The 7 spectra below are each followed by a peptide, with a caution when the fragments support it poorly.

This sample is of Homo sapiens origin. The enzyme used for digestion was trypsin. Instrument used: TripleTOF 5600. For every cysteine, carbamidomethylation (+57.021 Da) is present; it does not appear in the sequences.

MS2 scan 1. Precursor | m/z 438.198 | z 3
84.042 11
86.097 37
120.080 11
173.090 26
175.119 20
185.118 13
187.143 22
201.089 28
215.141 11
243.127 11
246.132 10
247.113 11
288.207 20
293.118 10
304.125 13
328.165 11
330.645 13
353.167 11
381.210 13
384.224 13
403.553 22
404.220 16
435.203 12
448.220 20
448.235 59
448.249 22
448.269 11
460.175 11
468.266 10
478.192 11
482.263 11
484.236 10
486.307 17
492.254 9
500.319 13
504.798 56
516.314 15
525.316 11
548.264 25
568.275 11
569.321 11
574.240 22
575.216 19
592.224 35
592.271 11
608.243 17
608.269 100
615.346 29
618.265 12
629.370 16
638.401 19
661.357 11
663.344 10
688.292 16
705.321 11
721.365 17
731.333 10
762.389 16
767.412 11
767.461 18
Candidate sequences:
#1 QGYENLCCLR, probability 99%
Formula: C53H85N17O18S2
Calculated monoisotopic mass: 1311.5700 Da
Bonds covered: 6 of 9
Annotation: y4 608.269; y3 448.235; Imm-L/I 86.097; b5 592.224; y1 175.119; y2 288.207; b5-NH3 575.216; b6-NH3 688.292; b4-H2O 460.175; b4 478.192; b6 705.321

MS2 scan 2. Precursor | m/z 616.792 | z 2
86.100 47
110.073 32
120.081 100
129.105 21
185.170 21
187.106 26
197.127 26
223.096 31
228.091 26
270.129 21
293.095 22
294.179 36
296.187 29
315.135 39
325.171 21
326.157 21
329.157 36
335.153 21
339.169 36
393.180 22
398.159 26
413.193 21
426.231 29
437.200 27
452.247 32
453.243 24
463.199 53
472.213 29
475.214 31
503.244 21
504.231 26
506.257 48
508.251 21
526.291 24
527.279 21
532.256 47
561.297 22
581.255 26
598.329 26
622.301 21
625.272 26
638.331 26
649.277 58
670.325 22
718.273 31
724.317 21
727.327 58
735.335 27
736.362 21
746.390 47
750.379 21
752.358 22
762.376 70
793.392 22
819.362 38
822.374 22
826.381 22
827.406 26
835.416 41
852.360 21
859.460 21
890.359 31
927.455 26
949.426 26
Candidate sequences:
#1 GTFSLWCHPK, probability 90%
Formula: C57H81N15O14S
Calculated monoisotopic mass: 1231.5808 Da
Bonds covered: 4 of 9
Annotation: Imm-F 120.081; y5 727.327; b5 506.257; Imm-H 110.073; y7 927.455; b4 393.180; b7 852.360

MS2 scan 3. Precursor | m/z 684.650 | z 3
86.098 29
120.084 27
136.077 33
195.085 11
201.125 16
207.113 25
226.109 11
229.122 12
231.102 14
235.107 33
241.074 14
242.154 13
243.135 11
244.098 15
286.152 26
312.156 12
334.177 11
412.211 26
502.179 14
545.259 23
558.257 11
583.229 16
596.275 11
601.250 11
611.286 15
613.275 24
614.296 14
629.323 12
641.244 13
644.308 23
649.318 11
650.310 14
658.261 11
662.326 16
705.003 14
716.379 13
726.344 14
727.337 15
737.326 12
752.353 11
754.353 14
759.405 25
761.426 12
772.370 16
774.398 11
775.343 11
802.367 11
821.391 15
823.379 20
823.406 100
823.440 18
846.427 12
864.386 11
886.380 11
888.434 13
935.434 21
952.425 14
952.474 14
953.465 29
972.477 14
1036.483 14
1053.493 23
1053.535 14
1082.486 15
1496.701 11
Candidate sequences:
#1 EEENVGIDITEPLYM[+15.9949]QR, probability 99%
Formula: C87H138N22O33S
Calculated monoisotopic mass: 2050.9517 Da
Bonds covered: 8 of 16
Annotation: y6 823.406; Imm-Y 136.077; y16-NH3++ 953.465; Imm-L/I 86.098; y6++ 412.211; y2-NH3 286.152; y4 613.275; y8 1053.493; y7-NH3 935.434; b5-H2O 583.229; b10-H2O 1082.486; b4 502.179; a2 231.102; y8-NH3 1036.483; y7 952.474; y15-H2O++ 888.434; b6-NH3 641.244; b8 886.380; b6 658.261; b5 601.250

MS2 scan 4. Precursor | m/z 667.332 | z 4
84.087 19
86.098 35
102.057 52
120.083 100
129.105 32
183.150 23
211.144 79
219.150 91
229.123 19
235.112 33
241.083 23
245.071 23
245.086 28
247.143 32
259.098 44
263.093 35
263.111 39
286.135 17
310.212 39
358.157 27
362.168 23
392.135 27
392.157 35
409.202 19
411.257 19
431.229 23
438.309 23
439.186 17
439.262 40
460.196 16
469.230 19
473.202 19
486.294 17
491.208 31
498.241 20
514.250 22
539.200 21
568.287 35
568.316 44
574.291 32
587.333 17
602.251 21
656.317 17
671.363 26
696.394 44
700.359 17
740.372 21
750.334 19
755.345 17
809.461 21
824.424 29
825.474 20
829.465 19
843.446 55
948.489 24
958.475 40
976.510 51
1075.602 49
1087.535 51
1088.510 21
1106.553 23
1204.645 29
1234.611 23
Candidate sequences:
#1 DLEVGGSGRRCSDPAGQPSNLLPQR, probability 60%
Annotation: y17++ 976.510; Imm-L/I 86.098; b3 358.157; b5 514.250; y14++ 740.372; y7-H2O 809.461; b2 229.123

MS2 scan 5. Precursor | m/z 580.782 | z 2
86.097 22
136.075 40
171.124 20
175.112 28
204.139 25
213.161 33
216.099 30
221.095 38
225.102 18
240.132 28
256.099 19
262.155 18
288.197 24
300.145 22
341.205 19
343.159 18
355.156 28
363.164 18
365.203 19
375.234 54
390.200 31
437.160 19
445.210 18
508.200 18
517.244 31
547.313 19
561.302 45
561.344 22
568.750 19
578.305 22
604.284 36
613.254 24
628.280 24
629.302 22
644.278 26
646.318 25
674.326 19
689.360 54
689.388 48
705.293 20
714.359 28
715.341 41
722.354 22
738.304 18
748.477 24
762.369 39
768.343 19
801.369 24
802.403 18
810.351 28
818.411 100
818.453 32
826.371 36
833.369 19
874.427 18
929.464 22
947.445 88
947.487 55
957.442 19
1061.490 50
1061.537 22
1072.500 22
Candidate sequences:
#1 VNEEQWSLR, probability 99%
Formula: C50H77N15O17
Calculated monoisotopic mass: 1159.5622 Da
Bonds covered: 7 of 8
Annotation: y6 818.411; y7 947.445; y5 689.360; y3 375.234; y8 1061.490; y4 561.302; y6-NH3 801.369; y2 288.197; y7-H2O 929.464; Imm-L/I 86.097; b6-H2O 768.343; b3 343.159

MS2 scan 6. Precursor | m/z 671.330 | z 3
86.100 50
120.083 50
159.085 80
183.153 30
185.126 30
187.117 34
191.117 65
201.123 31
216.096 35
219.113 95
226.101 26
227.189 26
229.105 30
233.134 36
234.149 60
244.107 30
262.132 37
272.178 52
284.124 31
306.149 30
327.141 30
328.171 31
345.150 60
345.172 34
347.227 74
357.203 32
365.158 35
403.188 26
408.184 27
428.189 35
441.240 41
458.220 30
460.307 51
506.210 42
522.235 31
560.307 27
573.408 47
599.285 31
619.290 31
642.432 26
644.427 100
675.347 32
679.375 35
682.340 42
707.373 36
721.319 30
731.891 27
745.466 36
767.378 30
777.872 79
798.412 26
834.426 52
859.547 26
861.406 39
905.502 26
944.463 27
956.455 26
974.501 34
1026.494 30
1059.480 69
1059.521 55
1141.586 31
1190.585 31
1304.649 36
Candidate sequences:
#1 TGWLINMHPTEILDEDK, probability 90%
Formula: C89H138N22O29S
Calculated monoisotopic mass: 2010.9721 Da
Bonds covered: 6 of 16
Annotation: y13++ 777.872; b3 345.150; y9 1059.521; y14++ 834.426; y4 506.210; y7 861.406; y5 619.290; b3-H2O 327.141; y8-H2O 944.463; b7-H2O 798.412

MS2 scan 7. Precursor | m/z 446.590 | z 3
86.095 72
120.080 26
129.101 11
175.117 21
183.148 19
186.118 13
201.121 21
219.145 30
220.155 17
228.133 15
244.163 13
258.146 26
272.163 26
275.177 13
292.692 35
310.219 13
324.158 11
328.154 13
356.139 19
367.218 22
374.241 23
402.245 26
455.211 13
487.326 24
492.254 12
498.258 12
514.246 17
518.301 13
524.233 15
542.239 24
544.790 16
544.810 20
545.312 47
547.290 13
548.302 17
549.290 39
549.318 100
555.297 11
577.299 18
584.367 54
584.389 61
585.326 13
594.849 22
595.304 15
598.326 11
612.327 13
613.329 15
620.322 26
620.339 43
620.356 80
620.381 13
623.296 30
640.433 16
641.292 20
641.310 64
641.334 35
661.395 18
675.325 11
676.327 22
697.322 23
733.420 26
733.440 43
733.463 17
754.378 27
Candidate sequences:
#1 VPEESVLPLVQK, probability 98%
Formula: C61H104N14O19
Calculated monoisotopic mass: 1336.7602 Da
Bonds covered: 7 of 11
Annotation: Imm-L/I 86.095; b6 641.310; y5 584.367; y5++ 292.692; b6-H2O 623.296; y2-NH3 258.146; y4 487.326; b5 542.239; y3 374.241; a5 514.246; b5-H2O 524.233; y4++ 244.163; y2 275.177; b4 455.211; y1-H2O 129.101